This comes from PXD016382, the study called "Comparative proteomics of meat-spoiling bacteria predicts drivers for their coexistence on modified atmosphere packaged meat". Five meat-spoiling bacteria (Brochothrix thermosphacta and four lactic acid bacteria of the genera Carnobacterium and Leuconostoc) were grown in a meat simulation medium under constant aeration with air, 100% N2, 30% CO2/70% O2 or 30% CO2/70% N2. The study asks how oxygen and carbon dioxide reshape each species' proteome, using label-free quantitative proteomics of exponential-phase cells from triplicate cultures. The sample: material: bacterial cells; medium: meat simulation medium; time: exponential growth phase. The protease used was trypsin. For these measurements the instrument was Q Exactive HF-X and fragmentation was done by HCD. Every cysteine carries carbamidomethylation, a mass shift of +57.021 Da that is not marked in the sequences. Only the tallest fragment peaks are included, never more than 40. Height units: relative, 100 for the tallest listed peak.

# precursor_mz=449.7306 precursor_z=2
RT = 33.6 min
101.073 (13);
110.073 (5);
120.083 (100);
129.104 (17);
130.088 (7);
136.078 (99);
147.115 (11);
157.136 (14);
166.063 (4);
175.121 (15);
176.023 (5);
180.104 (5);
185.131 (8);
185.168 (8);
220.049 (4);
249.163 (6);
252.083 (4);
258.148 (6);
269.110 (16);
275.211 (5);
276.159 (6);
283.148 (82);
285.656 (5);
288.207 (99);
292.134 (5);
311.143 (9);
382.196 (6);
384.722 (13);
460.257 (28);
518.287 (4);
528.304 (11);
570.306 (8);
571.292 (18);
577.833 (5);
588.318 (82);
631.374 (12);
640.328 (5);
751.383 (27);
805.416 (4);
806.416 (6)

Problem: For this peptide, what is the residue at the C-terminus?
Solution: R (arginine).

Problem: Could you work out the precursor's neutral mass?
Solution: Using (m/z − 1.00728) × 2, the mass is 897.447 Da.

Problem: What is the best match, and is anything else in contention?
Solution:
1. FYQGDIR - 99%

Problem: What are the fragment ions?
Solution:
* 101.073 = imm. Q
* 120.083 = imm. F
* 136.078 = imm. Y
* 175.121 = y1+
* 283.148 = a2+
* 285.656 = y5-H2O++
* 288.207 = y2+
* 292.134 = YQ internal
* 311.143 = b2+
* 460.257 = y4+
* 570.306 = y5-H2O+
* 571.292 = y5-NH3+
* 588.318 = y5+
* 751.383 = y6+

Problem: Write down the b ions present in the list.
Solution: b2.

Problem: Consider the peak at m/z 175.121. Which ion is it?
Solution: At m/z 175.121: y1+, corresponding to the last residue (R), charge 1+.